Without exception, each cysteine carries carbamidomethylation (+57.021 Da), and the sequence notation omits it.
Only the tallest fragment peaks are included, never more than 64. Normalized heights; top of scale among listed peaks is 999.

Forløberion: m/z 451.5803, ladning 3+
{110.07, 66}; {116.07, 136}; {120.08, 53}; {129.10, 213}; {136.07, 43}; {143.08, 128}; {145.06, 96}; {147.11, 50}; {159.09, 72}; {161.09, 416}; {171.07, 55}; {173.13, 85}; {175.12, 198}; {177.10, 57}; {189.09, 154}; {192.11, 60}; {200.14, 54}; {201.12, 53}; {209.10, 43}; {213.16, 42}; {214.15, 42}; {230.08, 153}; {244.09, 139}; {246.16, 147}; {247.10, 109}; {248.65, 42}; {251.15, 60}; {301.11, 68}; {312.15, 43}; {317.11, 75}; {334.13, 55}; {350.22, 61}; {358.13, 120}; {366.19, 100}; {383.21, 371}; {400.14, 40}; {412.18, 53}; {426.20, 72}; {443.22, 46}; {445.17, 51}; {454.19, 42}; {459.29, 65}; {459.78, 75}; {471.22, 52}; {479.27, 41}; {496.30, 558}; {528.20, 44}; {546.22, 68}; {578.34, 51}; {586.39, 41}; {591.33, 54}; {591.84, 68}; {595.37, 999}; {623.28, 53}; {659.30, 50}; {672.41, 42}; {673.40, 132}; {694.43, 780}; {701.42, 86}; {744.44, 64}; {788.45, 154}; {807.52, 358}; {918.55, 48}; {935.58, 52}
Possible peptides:
  TSGGDQLVVLHAR	0.99
Chemical formula: C57H97N19O19 | Calculated monoisotopic mass: 1351.7208 Da | Error: -1.3 ppm | Matched intensity: 71% | Backbone bonds with an ion: 9 of 12 | Protein: Unconventional myosin-Ig (MYO1G, B0I1T2) | Protein positions: 922-934 | Precursor neutral mass: 1351.719 Da | Residues whose order the peaks leave open: T1-S2, G3-D5
Interpreted peaks: 595.37 = y_5 | 694.43 = y_6 | 496.30 = y_4 | 161.09 = a_2 | 383.21 = y_3 | 807.52 = y_7 | 175.12 = y_1 | 189.09 = b_2 | 230.08 = internal-GGD | 246.16 = y_2 | 244.09 = internal-DQ | 358.13 = internal-GGDQ | 366.19 = y_3-NH3 | 145.06 = internal-SG | 459.78 = y_8-NH3 2+ | 317.11 = internal-SGGD | 546.22 = b_6 | 301.11 = internal-GDQ | 110.07 = immonium H | 350.22 = internal-VLH | 251.15 = internal-LH | 192.11 = y_3 2+ | 171.07 = b_2-H2O | 935.58 = y_8 | 578.34 = y_5-NH3 | 659.30 = b_7 | 918.55 = y_8-NH3 | 528.20 = b_6-H2O | 209.10 = internal-HA | 248.65 = y_4 2+ | 213.16 = internal-LV | 479.27 = y_4-NH3 | 400.14 = b_5-H2O

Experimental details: Sampled organism(s): Homo sapiens. The sample: clinical group: histologically normal; time: adult; material: B cells; extract: basic reversed-phase peptide fractionation; method: basic reversed-phase fractionation, LTQ Orbitrap Elite; fraction: 07. Fragmentation type: HCD.